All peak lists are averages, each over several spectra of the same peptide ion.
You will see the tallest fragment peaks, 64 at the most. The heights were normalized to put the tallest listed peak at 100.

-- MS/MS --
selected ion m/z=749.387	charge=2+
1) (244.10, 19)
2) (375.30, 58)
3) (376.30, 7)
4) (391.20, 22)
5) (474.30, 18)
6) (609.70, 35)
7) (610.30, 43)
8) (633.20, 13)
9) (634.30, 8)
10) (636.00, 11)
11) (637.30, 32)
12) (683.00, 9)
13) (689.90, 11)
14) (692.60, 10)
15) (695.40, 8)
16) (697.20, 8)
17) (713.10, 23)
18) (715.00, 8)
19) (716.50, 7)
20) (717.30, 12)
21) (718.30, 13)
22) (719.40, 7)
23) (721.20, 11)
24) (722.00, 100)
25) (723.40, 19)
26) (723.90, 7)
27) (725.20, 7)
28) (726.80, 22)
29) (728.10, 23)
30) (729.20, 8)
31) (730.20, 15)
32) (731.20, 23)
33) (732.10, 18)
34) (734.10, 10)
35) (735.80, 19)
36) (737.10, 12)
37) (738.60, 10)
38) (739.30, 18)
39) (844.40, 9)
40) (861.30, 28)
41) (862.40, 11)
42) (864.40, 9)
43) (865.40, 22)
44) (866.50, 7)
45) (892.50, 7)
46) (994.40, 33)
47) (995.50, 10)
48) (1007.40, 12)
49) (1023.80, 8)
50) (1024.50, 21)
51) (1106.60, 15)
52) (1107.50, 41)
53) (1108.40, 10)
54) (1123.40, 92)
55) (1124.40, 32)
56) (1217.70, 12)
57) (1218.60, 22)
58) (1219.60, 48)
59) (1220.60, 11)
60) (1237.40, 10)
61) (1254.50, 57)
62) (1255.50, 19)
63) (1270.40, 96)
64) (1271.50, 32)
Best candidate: NIYLEDIYVMPK
Confidence: confident
Monoisotopic mass: 1496.7585 Da | Intensity explained: 57%
Assignments: 1270.40 y10, 1123.40 b9, 375.30 y3, 1254.50 b10, 1107.50 y9, 994.40 y8, 1271.50 y10 M+1, 1124.40 b9 M+1, 637.30 y5, 861.30 b7, 731.20 b6-17, 391.20 b3, 865.40 y7, 1024.50 b8, 1255.50 b10 M+1, 244.10 y2, 474.30 y4, 1106.60 b9-17, 730.20 b6-18, 633.20 b5, 1007.40 b8-17, 636.00 y10^2, 862.40 b7 M+1, 692.60 y11^2, 1237.40 b10-17, 1108.40 y9 M+1, 995.50 y8 M+1, 844.40 b7-17, 866.50 y7 M+1, 376.30 y3 M+1

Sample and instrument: Biological source: Rattus norvegicus. Ions fragmented via CID. Expect fragment mass errors of up to 0.5 m/z.